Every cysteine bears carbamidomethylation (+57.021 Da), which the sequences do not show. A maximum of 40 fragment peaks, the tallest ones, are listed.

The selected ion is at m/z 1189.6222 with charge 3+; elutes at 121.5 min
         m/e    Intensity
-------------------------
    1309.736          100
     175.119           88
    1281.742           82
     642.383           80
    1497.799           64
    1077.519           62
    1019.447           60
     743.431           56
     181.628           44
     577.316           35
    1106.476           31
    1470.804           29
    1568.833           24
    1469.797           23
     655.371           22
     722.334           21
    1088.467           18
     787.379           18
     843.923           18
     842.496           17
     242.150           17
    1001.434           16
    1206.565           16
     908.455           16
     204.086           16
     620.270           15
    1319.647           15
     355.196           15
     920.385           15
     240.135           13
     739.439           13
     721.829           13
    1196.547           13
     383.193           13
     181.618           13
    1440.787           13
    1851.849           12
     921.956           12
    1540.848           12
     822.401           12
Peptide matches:
1. ASFANEDGQVSPGSLLLAGAIAGMPAAS[Formyl]LVTPADVIK 35%
Assigned peaks: 240.135 (PAA internal), 242.150 (LAG internal), 355.196 (PGSL internal), 383.193 (PADV internal), 620.270 (b6+), 642.383 (y6+), 655.371 (y13++), 743.431 (y7+), 842.496 (y8+), 920.385 (b9+), 1001.434 (b10-H2O+), 1019.447 (b10+), 1088.467 (b11-H2O+), 1106.476 (b11+), 1309.736 (y13+), 1440.787 (y14+), 1497.799 (y15+), 1568.833 (y16+)

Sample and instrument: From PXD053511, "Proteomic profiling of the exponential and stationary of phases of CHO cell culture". The sample under study is from Cricetulus griseus. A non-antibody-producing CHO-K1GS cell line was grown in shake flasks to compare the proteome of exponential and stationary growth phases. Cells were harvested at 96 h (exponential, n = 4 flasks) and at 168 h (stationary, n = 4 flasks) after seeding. Recorded for this sample: strain: CHO-K1GS (non-antibody producing); material: cell pellet; medium: CD FortiCHO with 4 mM L-glutamine; treatment: cycloheximide before harvest; dose: 100 µg/ml for 5 min; time: 96 h (exponential phase). Protein cleavage by trypsin. Instrument: Orbitrap Eclipse (fragmentation by HCD).